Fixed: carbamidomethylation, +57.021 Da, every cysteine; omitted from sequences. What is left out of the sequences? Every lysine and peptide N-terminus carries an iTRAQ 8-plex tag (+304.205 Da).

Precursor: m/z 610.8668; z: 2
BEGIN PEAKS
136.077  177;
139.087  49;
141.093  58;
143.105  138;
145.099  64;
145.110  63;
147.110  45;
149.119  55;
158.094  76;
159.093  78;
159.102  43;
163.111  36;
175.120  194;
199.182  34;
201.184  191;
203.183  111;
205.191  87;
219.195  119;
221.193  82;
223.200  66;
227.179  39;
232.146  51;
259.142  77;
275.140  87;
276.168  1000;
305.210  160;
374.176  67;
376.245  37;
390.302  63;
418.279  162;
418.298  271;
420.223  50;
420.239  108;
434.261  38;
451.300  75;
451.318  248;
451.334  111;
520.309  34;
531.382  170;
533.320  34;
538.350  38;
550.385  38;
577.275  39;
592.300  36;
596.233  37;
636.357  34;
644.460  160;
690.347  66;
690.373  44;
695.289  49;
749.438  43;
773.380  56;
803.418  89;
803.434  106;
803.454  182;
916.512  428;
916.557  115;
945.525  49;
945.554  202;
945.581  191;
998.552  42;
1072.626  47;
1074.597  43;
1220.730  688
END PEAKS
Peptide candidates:
1. ILLWDTR (98%)
Mods: only the fixed ones; Elemental formula: C50[13C]7H93N14[15N]O14; Cleavages seen: 5 of 6
Interpreted peaks:
175.12 y1
276.17 y2
577.28 y4
803.43 y6
418.30 b1
531.38 b2
644.46 b3
945.58 b5
158.09 y1-NH3
259.14 y2-NH3
390.30 a1
1220.73 p
159.09 W immonium

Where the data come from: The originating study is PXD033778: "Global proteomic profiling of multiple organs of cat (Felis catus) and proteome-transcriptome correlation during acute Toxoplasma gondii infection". Sample species: Felis catus. Cats were orally infected with Toxoplasma gondii PRU cysts or given PBS, and six organs were harvested on day 7 post-infection. iTRAQ 8-plex proteomics compared infected and control cats in each organ. Digestion was done with trypsin. Source instrument: TripleTOF 5600.